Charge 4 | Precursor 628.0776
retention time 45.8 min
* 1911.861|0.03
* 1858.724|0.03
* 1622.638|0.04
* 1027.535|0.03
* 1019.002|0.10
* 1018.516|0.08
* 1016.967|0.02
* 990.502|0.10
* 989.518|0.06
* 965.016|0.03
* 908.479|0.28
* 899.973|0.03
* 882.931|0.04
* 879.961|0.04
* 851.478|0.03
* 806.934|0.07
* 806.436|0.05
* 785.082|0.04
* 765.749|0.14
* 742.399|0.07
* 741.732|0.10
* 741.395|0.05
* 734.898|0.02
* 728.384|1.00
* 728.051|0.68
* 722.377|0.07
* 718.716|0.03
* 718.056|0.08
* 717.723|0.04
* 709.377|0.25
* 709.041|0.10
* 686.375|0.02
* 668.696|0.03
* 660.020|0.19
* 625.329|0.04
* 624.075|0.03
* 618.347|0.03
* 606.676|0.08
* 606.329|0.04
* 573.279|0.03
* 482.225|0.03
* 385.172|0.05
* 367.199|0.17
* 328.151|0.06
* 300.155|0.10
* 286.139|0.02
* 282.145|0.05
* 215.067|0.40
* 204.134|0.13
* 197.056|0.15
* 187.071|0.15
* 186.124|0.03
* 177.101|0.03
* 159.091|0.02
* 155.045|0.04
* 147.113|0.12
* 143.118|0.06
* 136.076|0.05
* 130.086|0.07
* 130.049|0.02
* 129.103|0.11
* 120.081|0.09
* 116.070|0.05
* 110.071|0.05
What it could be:
1. [Acetyl]-DGLGFC[Carbamidomethyl]ALIHRHRPELIDYGK (fairly confident, 90%)
Calculated monoisotopic mass: 2508.2696 Da
Share of listed intensity explained: 68%
Protein: Alpha-actinin-1 (ACTN1, P12814)
Taxon: Homo sapiens
Measured neutral mass: 2508.281 Da
Labelled peaks:
y1	147.113
y2	204.134
y3	367.199
y4	482.225
y15(3+)	606.676
y16(2+)	989.518
y16(3+)	660.020
y17(3+)	709.041
y18(3+)	728.051
y19(3+)	765.749
b2	215.067
b3	328.151
b4	385.172
y1-18	129.103
y1-17	130.086
y2-18	186.124
b2-18	197.056
a1	130.049
a2	187.071
a3	300.155
immonium H	110.071
immonium F	120.081
immonium Y	136.076
y17(3+) M+1	709.377
y18(3+) M+1	728.384

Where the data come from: The sample was prepared from Homo sapiens. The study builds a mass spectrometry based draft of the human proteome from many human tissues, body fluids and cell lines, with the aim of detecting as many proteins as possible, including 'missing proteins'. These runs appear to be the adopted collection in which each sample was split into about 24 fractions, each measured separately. Digestion of the proteins employed trypsin. The method of fragmentation was HCD.